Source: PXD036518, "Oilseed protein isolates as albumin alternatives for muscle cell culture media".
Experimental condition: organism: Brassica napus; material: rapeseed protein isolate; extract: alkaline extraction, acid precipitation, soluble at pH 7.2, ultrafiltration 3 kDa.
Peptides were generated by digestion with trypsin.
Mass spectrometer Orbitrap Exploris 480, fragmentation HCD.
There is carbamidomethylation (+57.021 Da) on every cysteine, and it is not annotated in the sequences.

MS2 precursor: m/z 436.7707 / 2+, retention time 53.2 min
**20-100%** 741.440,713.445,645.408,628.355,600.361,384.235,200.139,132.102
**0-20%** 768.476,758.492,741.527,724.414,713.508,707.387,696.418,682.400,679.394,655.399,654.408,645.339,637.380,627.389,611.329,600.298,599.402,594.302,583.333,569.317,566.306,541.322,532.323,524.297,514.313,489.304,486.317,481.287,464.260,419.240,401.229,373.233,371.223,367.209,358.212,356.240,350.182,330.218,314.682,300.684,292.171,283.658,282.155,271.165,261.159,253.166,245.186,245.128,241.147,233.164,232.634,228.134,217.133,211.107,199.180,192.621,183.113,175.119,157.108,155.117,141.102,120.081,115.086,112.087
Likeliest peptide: NLRPFLL (prob. 50%) or NLRPFLI (prob. 50%)
Peaks accounted for for the first candidate: 628.355 = b5; 132.102 = y1; 713.445 = a6; 600.361 = a5; 741.440 = b6; 384.235 = b3; 645.408 = y5; 200.139 = a2; 611.329 = b5-NH3; 245.128 = int. PF; 245.186 = y2; 228.134 = b2; 724.414 = b6-NH3; 217.133 = int. PF-CO; 120.081 = Imm-F; 758.492 = y6; 367.209 = b3-NH3; 481.287 = b4; 356.240 = a3; 112.087 = Imm-R-NH3; 514.313 = int. LRPF; 489.304 = y4; 464.260 = b4-NH3; 358.212 = int. PFL; 314.682 = b5++; 232.634 = b4-NH3++; 401.229 = int. RPF; 241.147 = b4++; 371.223 = b6++; 233.164 = int. FL-CO; 211.107 = b2-NH3; 261.159 = int. FL